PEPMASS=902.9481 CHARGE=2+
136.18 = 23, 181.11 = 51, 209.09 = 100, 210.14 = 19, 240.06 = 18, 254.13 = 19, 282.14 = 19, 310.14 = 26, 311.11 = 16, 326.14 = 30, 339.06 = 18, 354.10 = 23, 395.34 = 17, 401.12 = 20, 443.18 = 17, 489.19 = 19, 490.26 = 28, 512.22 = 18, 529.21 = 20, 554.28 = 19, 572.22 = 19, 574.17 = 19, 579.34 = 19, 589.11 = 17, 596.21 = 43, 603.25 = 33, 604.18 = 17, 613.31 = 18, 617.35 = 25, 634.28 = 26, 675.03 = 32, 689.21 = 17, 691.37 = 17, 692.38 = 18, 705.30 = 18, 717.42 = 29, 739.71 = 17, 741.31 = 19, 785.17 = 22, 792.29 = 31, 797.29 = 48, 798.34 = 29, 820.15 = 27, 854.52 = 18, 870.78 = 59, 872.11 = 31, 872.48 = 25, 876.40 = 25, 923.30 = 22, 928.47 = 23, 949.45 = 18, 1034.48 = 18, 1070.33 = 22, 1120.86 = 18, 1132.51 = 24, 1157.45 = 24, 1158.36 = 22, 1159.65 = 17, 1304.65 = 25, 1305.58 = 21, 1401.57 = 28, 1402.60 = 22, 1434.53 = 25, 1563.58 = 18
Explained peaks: no ion series assigned
Possible sequences: unassigned
Precursor neutral mass: 1803.882 Da

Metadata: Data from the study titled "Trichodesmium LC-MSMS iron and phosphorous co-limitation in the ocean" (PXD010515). Taxon: Trichodesmium erythraeum IMS101. Conditions of this sample: strain: IMS101. The protease here was trypsin. What were the spectra measured on? Orbitrap Fusion. Fragment tolerance: 0.5 m/z.